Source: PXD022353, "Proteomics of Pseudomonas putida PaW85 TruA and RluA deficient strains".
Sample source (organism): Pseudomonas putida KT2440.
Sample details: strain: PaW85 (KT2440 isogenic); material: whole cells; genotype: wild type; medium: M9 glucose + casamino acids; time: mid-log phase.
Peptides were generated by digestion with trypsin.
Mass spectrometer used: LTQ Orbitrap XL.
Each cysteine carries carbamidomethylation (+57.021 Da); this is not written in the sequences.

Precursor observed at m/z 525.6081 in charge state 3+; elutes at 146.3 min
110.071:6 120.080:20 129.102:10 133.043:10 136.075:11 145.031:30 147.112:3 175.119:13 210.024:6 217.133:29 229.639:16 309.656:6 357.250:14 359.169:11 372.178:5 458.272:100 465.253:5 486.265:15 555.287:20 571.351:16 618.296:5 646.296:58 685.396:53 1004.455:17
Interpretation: SRELCPFNLPSVR (confident)
Molecular formula: C68H111N21O20S
Error: -0.7 ppm
Explained intensity: 71%
Cleavages seen: 7 of 12
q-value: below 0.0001
Organism: Pseudomonas putida
Neutral mass: 1573.802 Da
Residues the ladder does not order: S1-L4, P10-V12
Assignments: y1 175.119, y4 458.272, y4²⁺ 229.639, y5 571.351, y6 685.396, b4 486.265, b5 646.296, b6²⁺ 372.178, b8 1004.455, a5 618.296, int(PFN) 359.169, imm F 120.080, imm C(cam) 133.043